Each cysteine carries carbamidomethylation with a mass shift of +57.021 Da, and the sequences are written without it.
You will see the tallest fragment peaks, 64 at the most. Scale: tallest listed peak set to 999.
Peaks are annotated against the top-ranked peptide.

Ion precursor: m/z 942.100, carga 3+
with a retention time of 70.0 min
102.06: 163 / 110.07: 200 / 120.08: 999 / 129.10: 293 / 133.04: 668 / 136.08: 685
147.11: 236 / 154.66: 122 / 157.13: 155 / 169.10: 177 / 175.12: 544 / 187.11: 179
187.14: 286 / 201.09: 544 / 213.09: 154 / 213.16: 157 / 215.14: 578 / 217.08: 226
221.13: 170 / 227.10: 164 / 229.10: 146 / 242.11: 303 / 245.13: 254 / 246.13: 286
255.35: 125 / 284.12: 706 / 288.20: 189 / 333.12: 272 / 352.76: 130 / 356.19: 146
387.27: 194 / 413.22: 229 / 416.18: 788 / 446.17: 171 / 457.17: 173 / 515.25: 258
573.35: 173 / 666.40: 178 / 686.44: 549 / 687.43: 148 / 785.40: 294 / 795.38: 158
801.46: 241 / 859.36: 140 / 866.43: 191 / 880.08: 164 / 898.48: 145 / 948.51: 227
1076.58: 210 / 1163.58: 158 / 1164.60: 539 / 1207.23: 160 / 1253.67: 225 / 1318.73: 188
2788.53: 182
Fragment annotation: 120.08 [immonium F], 133.04 [immonium C(cam)], 175.12 [y1], 242.11 [internal PGS], 288.20 [y2], 333.12 [b3], 387.27 [y3], 446.17 [internal CLGD], 573.35 [y4], 686.44 [y5], 795.38 [y12-NH3^2+], 801.46 [y6], 859.36 [b9], 948.51 [y7], 1076.58 [y8], 1318.73 [y10]
Call: TACLGDPGSPMMCQLQ(+0.98)QFDLWVLR
Reliability: leaning
Other possibilities: TACLGDPGSPMMCQ(+0.98)LQQFDLWVLR [doubtful]
From protein: Inactive serine protease 54 (PRSS54, Q6PEW0)
Location: 215-238
Measured neutral mass: 2823.278 Da

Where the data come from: This one is from Homo sapiens. enzyme=trypsin. Fragmentation was carried out by HCD.